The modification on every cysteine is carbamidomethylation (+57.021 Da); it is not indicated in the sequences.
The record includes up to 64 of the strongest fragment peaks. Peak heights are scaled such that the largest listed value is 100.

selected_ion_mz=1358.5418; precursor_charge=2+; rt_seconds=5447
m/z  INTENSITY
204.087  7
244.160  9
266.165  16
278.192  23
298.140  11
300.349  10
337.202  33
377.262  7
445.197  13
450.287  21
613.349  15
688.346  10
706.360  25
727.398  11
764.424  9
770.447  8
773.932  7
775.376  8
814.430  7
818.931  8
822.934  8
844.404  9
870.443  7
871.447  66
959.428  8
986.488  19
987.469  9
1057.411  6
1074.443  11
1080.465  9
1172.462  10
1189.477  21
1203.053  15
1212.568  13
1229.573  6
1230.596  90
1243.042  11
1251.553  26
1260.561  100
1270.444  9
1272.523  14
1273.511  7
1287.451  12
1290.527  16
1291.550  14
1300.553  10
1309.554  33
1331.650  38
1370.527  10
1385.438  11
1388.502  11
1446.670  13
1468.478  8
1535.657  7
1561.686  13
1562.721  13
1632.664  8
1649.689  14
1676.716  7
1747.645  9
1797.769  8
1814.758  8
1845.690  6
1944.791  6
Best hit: DSLEK[+4.0251]ES[+79.9663]S[+79.9663]DDDTPFDGSNYLADK[+4.0251] (0.99)
Modified residues: a SILAC label on K5, phosphorylation on S7, phosphorylation on S8 and a SILAC label on K23
Elemental formula: C106H152[2H]8N26O53P2
Calculated monoisotopic mass: 2715.0601 Da
Mass error: +3.3 ppm
From protein: C-myc promoter-binding protein (DENND4A, Q7Z401)
Organism: Homo sapiens
Labelled peaks: y2 at 266.165 | y3 at 337.202 | y4 at 450.287 | y5 at 613.349 | y6 at 727.398 | y7 at 814.430 | y8 at 871.447 | y9 at 986.488 | y11 at 1230.596 | y12 at 1331.650 | y13 at 1446.670 | y14 at 1561.686 | y15 at 1676.716 | b4 at 445.197 | b6 at 706.360 | b11 at 1385.438 | y11-H2O at 1212.568 | b3-H2O at 298.140 | b6-H2O at 688.346 | b7-H3PO4 at 775.376 | b9-H3PO4 at 1057.411 | b11-H3PO4 at 1287.451 | b12-H3PO4 at 1388.502 | b12-H2O at 1468.478 | b15-H3PO4 at 1747.645 | p-H3PO4 2+ at 1309.554

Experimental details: The sample is from Homo sapiens. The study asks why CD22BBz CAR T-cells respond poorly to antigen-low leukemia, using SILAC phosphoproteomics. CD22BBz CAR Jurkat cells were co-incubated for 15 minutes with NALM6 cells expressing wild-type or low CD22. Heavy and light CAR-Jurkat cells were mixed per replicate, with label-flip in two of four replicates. Experimental condition: strain: Jurkat (CD22BBz CAR clone) co-incubated with NALM6; material: cells; time: 15 min co-incubation; extract: phosphopeptides (TiO2 and Fe-NTA enrichment); fraction: high pH fraction 6. Proteins were proteolysed with trypsin. Instrument: Q Exactive HF-X (fragmentation by HCD).